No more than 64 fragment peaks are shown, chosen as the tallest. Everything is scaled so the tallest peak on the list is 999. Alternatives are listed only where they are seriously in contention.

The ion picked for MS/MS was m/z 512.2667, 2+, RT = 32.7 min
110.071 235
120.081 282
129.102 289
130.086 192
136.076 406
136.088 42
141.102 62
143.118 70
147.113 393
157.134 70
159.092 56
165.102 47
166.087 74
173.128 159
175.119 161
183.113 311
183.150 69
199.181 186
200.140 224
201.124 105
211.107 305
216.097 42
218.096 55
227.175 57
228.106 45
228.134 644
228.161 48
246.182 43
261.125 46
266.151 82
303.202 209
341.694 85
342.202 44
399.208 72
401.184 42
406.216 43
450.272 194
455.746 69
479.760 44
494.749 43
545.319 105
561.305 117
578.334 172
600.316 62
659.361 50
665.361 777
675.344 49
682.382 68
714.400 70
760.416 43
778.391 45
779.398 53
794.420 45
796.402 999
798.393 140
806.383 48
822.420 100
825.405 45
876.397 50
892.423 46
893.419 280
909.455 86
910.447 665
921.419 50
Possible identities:
#1 LNMSQFGVK	99%
Mods: none
Molecular formula: C45H74N12O13S
Error: -3.0 ppm
Cleavages seen: 8 of 8
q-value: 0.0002
From protein: Dehydrogenase/reductase 9 (DHRS9, A0A2U9AVC4)
Measured neutral mass: 1022.519 Da
Peak annotations: y7 = 796.40 | y6 = 665.36 | y8 = 910.45 | b2 = 228.13 | y1 = 147.11 | b2-NH3 = 211.11 | y1-H2O = 129.10 | F immonium = 120.08 | y8-NH3 = 893.42 | a2 = 200.14 | y3 = 303.20 | y4 = 450.27 | y1-NH3 = 130.09 | y5 = 578.33 | y5-NH3 = 561.31 | y7-H2O = 778.39 | y2 = 246.18 | SQ internal = 216.10

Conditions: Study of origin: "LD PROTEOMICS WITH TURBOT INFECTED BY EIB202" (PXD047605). The sample originates from Scophthalmus maximus. Sample details: material: liver lipid droplets; time: 48 hours post-injection; treatment: PBS injection (control). Enzyme used for proteolysis: trypsin. Which instrument and fragmentation? Q Exactive HF and HCD.